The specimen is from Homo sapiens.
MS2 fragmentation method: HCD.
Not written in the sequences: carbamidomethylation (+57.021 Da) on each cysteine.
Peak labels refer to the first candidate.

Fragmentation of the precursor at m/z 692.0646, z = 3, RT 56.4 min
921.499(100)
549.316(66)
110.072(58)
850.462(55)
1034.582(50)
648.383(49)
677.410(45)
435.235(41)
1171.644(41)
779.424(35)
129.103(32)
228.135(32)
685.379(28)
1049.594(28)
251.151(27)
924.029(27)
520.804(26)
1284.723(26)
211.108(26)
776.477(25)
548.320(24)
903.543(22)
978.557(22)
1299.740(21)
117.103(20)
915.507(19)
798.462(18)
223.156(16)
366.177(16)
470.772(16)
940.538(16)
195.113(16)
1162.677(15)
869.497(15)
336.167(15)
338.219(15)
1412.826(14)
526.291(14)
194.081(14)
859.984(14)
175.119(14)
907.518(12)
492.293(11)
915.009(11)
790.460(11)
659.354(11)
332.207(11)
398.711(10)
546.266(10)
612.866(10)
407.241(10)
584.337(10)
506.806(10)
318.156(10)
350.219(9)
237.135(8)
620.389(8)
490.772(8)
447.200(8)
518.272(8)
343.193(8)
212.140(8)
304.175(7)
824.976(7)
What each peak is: 175.119 -> y1 +R, 492.293 -> y4 +GLF, 549.316 -> y5 +G, 648.383 -> y6 +V, 779.424 -> y7 +M, 850.462 -> y8 +A, 921.499 -> y9 +A, 1034.582 -> y10 +L, 1171.644 -> y11 +H, 1284.723 -> y12 +I, 859.984 -> y16^2+, 790.460 -> b7, 903.543 -> b8 +I, 520.804 -> b9^2+ +H, 612.866 -> b11^2+ +LA, 304.175 -> y2-18, 915.009 -> y17-18^2+, 338.219 -> b3-18, 223.156 -> internal IH-28, 228.135 -> internal VQ, 237.135 -> internal HV, 251.151 -> internal IH, 318.156 -> internal PTH-18, 336.167 -> internal PTH, 350.219 -> internal HVI, 435.235 -> internal PTHV, 548.320 -> internal PTHVI, 685.379 -> internal PTHVIH, 110.072 -> imm. H, 915.507 -> y17-18^2+ isotope
Best candidate: KVQPTHVIHLAAMVGGLFR
How sure: 0.99
Close rivals: -
PTMs: none
Intensity explained: 61%
Bond coverage: 11 of 18
Species: Homo sapiens
Observed mass: 2073.172 Da